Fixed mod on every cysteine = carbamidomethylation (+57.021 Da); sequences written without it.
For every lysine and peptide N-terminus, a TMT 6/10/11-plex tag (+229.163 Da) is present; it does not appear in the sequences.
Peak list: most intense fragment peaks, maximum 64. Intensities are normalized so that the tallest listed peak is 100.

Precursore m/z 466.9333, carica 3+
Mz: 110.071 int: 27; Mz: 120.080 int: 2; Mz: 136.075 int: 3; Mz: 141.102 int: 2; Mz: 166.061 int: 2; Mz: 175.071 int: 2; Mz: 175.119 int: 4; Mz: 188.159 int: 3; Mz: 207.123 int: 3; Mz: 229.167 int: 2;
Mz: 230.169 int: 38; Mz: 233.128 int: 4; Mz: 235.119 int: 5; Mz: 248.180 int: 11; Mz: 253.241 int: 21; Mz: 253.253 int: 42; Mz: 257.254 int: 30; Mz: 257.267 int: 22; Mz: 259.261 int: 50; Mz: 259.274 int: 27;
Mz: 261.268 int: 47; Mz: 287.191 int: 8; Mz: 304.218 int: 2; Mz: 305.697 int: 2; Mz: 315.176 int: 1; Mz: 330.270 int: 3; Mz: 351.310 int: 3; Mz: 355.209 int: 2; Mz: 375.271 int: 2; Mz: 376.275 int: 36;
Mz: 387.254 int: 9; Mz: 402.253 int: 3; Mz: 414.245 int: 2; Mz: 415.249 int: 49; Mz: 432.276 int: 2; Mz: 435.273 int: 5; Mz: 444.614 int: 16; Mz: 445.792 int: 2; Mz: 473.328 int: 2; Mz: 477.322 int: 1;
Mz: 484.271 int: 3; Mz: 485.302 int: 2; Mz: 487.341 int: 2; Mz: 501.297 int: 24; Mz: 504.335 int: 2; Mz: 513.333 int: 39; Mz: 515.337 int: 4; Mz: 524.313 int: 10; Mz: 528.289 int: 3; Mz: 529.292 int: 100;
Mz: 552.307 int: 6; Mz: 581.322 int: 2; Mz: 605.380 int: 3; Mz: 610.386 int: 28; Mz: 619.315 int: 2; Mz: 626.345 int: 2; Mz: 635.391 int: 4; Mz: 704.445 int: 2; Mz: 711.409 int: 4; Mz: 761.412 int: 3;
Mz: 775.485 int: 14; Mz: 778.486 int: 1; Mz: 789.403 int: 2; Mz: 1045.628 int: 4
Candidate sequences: {"GQNPYPHK": "secure"}
Modifications: only the fixed ones
Molecular formula: C58[13C]8H101N15[15N]2O16
Theoretical neutral mass: 1397.7821 Da
Backbone bonds with an ion: 7 of 7
Observed mass: 1397.778 Da
Annotated peaks: 376.275 y1; 513.333 y2; 610.386 y3; 305.697 y3^2+; 287.191 b1; 415.249 b2; 529.292 b3; 626.345 b4; 789.403 b5; 387.254 a2; 501.297 a3; 761.412 a5; 207.123 internal PH-28; 235.119 internal PH; 110.071 Imm-H; 136.075 Imm-Y; 230.169 tag ion

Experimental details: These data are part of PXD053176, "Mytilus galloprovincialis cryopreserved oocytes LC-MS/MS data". The sample was taken from Mytilus galloprovincialis. Experimental condition: material: oocytes; multiplexed conditions: seawater control, DMSO 1.5 M, ethylene glycol 1.5 M, each cryoprotectant with flash freezing or monitored slow freezing; fraction: 5. Enzymatic digestion was performed using trypsin. Instrument of acquisition: LTQ Orbitrap Elite.